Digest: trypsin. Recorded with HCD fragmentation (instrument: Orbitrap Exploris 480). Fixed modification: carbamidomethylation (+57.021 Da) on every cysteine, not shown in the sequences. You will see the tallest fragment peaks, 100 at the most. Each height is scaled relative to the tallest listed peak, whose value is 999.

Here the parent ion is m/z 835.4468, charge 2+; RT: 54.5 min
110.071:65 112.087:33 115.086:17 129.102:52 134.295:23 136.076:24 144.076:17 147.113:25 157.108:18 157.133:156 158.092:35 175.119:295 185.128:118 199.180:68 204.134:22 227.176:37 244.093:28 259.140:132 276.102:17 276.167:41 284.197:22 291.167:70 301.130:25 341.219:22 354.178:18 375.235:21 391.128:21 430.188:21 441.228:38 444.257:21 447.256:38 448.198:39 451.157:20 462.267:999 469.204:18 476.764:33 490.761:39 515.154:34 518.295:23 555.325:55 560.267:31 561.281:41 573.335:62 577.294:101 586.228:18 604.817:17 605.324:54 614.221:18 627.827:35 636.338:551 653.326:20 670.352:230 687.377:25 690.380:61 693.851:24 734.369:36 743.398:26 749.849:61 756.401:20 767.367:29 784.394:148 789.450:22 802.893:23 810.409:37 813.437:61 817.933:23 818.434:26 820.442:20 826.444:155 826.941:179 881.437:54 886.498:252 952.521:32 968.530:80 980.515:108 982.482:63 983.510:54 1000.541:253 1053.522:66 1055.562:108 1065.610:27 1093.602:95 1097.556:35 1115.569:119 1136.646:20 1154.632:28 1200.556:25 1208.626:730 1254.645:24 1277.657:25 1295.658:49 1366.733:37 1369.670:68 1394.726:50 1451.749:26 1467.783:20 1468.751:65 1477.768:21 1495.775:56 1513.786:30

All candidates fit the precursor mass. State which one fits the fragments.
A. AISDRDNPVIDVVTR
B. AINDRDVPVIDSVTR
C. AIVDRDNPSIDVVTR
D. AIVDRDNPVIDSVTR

The answer is D.

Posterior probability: 99%
Fragment assignments:
R-NH3 immonium: 112.09
y1-H2O: 157.11
a2: 157.13
y1-NH3: 158.09
y1: 175.12
b2: 185.13
y2-NH3: 259.14
y2: 276.17
b3: 284.20
y3: 375.24
b8++: 441.23
y4-H2O: 444.26
y4: 462.27
b9++: 490.76
b5: 555.33
y5-NH3: 560.27
y5: 577.29
b11++: 604.82
y11-NH3++: 627.83
y11++: 636.34
b6-NH3: 653.33
b6: 670.35
y6: 690.38
y12++: 693.85
a7: 756.40
b7-NH3: 767.37
b7: 784.39
y7: 789.45
precursor-H2O++: 826.44
precursor-NH3++: 826.94
y8: 886.50
a9: 952.52
b9: 980.52
y9-NH3: 983.51
y9: 1000.54
a10: 1065.61
b10: 1093.60
y10-H2O: 1097.56
y10: 1115.57
b11: 1208.63
y11-NH3: 1254.65
b12-H2O: 1277.66
b12: 1295.66
a13: 1366.73
y12-NH3: 1369.67
b13: 1394.73
a14: 1467.78
y13-NH3: 1468.75
b14-H2O: 1477.77
b14: 1495.78